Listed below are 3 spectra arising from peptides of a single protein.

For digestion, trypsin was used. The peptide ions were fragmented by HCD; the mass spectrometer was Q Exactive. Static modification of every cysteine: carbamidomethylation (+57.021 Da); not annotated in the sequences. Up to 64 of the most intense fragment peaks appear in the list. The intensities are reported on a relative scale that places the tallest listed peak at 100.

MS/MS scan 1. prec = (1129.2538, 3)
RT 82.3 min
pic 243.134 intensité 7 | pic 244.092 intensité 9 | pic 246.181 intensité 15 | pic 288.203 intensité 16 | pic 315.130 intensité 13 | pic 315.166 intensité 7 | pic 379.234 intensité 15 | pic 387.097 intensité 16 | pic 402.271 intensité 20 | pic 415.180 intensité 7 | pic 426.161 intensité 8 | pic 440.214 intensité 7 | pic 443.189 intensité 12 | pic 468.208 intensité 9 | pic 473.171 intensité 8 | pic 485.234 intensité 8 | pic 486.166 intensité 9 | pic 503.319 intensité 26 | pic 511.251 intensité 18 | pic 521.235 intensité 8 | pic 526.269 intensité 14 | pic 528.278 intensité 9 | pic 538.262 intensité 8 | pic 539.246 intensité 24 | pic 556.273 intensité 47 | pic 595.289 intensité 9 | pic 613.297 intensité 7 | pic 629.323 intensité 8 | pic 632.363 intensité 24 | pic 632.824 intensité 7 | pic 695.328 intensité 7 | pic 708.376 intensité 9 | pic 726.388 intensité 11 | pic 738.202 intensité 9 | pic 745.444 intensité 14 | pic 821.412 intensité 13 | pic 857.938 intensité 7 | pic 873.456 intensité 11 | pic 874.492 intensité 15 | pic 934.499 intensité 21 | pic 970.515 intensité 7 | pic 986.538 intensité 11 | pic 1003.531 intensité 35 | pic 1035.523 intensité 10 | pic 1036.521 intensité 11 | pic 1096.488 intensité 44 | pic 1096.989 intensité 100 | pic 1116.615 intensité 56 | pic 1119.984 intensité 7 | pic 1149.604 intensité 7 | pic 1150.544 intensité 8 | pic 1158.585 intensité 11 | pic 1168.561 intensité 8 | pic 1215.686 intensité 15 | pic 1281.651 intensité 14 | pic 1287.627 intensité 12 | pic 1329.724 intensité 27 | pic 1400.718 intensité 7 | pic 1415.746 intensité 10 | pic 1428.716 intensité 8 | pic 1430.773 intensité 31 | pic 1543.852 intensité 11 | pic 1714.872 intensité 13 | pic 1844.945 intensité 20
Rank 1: LGANEAPPAIM[Oxidation]SIFLGDELTNVIEEIETGVVK
Estimated probability: 0.99
Close rivals: -
Annotation: int EL (243.134), int NE (244.092), y2 (246.181), int ANE (315.130), int TNV (315.166), int PPAI (379.234), y4 (402.271), int LGDE (415.180), b5-NH3 (468.208), b5 (485.234), y5 (503.319), int PPAIM[Oxidation] (526.269), a6 (528.278), b6-H2O (538.262), b6-NH3 (539.246), b6 (556.273), int PPAIM[Oxidation]S (613.297), y6 (632.363), y7 (745.444), b9 (821.412), y8 (874.492), b10 (934.499), y18-H2O^2 (970.515), y9 (1003.531), y10 (1116.615), b12-H2O (1150.544), b12 (1168.561), y11 (1215.686), b13 (1281.651), y12 (1329.724), a14 (1400.718), y26^2 (1415.746), b14 (1428.716), y13 (1430.773), y14 (1543.852), y17 (1844.945)

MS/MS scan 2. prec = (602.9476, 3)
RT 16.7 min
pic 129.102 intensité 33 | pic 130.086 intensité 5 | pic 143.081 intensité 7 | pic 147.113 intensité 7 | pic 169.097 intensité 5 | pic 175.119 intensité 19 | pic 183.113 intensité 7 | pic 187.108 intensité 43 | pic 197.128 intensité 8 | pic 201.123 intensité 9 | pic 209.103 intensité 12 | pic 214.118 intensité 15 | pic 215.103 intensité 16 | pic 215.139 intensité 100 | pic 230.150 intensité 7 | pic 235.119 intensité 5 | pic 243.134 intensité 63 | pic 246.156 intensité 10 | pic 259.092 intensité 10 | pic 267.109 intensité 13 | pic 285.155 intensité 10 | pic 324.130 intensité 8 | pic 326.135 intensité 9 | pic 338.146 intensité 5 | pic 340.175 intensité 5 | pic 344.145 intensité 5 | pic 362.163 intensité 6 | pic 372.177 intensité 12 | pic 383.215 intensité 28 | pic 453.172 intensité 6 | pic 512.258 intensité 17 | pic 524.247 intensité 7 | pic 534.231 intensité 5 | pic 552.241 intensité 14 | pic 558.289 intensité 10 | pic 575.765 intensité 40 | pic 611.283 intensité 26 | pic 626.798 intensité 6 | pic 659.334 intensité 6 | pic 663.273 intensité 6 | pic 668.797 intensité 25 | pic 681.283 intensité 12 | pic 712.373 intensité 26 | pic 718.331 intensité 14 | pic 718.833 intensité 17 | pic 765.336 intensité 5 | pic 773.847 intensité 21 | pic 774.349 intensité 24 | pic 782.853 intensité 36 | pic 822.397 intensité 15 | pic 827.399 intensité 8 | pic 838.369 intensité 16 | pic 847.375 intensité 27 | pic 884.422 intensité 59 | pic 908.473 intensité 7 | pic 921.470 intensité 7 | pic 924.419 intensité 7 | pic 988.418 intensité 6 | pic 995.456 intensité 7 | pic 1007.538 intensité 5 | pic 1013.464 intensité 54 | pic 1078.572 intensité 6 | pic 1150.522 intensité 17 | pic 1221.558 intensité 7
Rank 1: LEEVDAHEGDSLEHAR
Estimated probability: 0.99
Close rivals: -
Annotation: y1 (175.119), int SL-H2O (183.113), int VD-CO (187.108), int SL (201.123), int AH (209.103), int VD (215.103), a2 (215.139), b2 (243.134), y2 (246.156), int EE (259.092), int HE (267.109), int DAH (324.130), int EVD-H2O (326.135), int AHE (338.146), int EVD (344.145), b3 (372.177), y3 (383.215), int DAHE (453.172), y4 (512.258), y10^2 (575.765), y11^2 (611.283), y12^2 (668.797), y6 (712.373), y13^2 (718.331), y13^2 iso1 (718.833), y14-H2O^2 (773.847), y14-H2O^2 iso1 (774.349), y14^2 (782.853), y7 (827.399), y15-H2O^2 (838.369), y15^2 (847.375), y8 (884.422), y9-H2O (995.456), y9 (1013.464), y10 (1150.522), y11 (1221.558)
Probably co-isolated: AAAAVYTPEGQK, 2+, precursor 603.31. Ions: b2 (143.081), y1 (147.113), b3 (214.118), b4 (285.155), y5 (558.289), y6 (659.334), y7 (822.397), y8 (921.470)

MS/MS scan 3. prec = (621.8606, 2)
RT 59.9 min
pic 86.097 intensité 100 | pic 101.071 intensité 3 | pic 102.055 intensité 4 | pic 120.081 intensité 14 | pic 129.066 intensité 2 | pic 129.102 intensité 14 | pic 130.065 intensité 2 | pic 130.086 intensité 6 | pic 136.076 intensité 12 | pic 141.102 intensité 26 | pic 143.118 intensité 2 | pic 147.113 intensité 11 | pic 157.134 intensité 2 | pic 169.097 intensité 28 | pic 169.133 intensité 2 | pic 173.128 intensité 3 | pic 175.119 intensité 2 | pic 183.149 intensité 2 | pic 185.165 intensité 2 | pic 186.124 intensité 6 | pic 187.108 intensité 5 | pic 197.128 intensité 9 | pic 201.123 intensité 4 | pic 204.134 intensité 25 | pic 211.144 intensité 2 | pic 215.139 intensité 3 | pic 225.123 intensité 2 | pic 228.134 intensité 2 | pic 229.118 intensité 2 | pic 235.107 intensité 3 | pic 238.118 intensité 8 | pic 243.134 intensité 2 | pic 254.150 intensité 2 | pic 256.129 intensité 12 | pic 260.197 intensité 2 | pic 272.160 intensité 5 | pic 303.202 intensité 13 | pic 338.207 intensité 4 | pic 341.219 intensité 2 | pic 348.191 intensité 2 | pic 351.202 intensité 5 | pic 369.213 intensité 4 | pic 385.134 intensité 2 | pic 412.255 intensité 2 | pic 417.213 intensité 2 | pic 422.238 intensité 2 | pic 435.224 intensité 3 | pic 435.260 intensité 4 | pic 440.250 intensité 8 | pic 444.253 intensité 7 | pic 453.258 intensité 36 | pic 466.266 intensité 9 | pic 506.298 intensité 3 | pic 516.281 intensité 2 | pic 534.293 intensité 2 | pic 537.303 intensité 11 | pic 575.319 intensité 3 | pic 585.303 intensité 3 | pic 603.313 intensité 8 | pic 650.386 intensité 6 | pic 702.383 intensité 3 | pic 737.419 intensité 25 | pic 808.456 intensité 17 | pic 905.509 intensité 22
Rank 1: [Gln->pyro-Glu]-QILPASLAYVGK
Estimated probability: 0.99
Close rivals: -
Annotation: immonium L/I (86.097), immonium Q (101.071), y1-H2O (129.102), y1-NH3 (130.086), immonium Y (136.076), int PA-CO (141.102), y1 (147.113), int PA (169.097), int SL-CO (173.128), int LP-CO (183.149), y2-H2O (186.124), y2-NH3 (187.108), a2 (197.128), int SL (201.123), y2 (204.134), int LP (211.144), b2 (225.123), int AY (235.107), int PAS-H2O (238.118), int ASL-H2O (254.150), int PAS (256.129), int ASL (272.160), y3 (303.202), b3 (338.207), int LAY (348.191), y7^2 (369.213), int SLAY (435.224), b4 (435.260), int PASLA (440.250), y9-H2O^2 (444.253), y9^2 (453.258), y4 (466.266), b5 (506.298), y5 (537.303), b6-H2O (575.319), int PASLAY (603.313), y6 (650.386), y7 (737.419), y8 (808.456), y9 (905.509)

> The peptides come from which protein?
Glutamine synthetase type III-like protein (Cthe_1539, A3DFN7, Acetivibrio thermocellus).

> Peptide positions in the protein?
LGANEAPPAIMSIFLGDELTNVIEEIETGVVK (382-413), QILPASLAYVGK (590-601), LEEVDAHEGDSLEHAR (644-659).

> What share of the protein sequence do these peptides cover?
They cover 60 of 701 residues (9%).